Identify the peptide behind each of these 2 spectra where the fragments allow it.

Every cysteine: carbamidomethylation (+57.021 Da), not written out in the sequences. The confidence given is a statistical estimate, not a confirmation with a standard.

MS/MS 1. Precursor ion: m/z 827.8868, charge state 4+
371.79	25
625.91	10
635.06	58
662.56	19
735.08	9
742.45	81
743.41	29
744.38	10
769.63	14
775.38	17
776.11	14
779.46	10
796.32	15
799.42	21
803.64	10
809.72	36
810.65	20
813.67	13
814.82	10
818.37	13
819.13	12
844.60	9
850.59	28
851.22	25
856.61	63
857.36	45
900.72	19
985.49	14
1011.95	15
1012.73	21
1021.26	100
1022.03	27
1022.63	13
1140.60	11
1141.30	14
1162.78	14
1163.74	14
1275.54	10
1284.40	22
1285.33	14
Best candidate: GFSGLDGAKGDTGPAGPKGEPGSPGEN[Deamidated]GAPGQMGPR
Estimated probability: 80%
Lower-ranked matches: -
Measured neutral mass: 3307.518 Da
Interpreted peaks:
* 742.45 = y7
* 371.79 = y7^2
* 985.49 = y10
* 635.06 = y13^2
* 900.72 = b20^2
* 1021.26 = b23^2
* 1162.78 = b26^2
* 1284.40 = b29^2
* 856.61 = b29^3
* 796.32 = y8-17
* 1011.95 = b23-18^2

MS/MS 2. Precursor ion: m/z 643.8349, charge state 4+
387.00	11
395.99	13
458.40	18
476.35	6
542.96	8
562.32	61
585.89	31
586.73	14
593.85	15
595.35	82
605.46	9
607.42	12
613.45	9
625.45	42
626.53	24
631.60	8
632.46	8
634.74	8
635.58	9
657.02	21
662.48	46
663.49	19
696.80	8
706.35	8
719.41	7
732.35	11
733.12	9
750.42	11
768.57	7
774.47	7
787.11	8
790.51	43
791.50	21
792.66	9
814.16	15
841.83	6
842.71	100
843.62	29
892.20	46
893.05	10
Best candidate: VGAVN[Deamidated]ADKHQSLGGQYGVQGFPTIK
Estimated probability: 80%
Lower-ranked matches: -
Measured neutral mass: 2571.310 Da
Interpreted peaks:
* 458.40 = y4
* 605.46 = y5
* 662.48 = y6
* 790.51 = y7
* 395.99 = y7^2
* 814.16 = b16^2
* 842.71 = b17^2
* 562.32 = b17^3
* 892.20 = b18^2
* 595.35 = b18^3
* 657.02 = b20^3
* 663.49 = y6 M+1
* 791.50 = y7 M+1

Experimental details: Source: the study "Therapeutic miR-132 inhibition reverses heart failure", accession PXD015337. Taxonomy: Rattus norvegicus. Proteins were digested with trypsin. Instrument of acquisition: Orbitrap Fusion Lumos. Low-resolution MS/MS; allow 0.5 m/z on fragment masses.